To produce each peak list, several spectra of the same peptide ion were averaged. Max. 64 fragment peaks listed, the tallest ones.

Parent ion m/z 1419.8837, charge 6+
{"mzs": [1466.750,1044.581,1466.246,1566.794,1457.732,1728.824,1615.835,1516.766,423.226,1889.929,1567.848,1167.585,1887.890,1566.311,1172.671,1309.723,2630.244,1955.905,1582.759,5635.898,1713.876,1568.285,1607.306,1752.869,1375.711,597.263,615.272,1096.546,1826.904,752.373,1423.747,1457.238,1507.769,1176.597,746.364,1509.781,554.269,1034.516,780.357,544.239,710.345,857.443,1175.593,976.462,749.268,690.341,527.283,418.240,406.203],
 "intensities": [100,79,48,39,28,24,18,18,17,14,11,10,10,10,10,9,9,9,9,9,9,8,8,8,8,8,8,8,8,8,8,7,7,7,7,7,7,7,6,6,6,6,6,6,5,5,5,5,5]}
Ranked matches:
1) STSGGTAALGC[Carbamidomethyl]LVKDYFPEPVTVSWNSGALTSGVHTFPAVLQSSGLYSLSSVVTVPSSSLGTQTYIC[Carbamidomethyl]NVNHKPSNTKVDKR (prob. 0.60)
Matched peaks:
418.24	y3
423.23	PEPV internal
544.24	b7-H2O
554.27	KDYF internal
615.27	b8-H2O
746.36	b9
1044.58	y9
1167.59	b23-NH3^2
1172.67	y10
1175.59	b13
1176.60	b13 iso1
1309.72	y11
1423.75	y12
1457.24	y26-H2O^2
1457.73	y26-NH3^2
1466.25	y26^2
1466.75	y26^2 iso1
1566.31	y28^2
1607.31	y29-NH3^2
1615.84	y29^2
1728.82	b17
1889.93	b37-NH3^2

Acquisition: For these spectra the fragmentation method was HCD.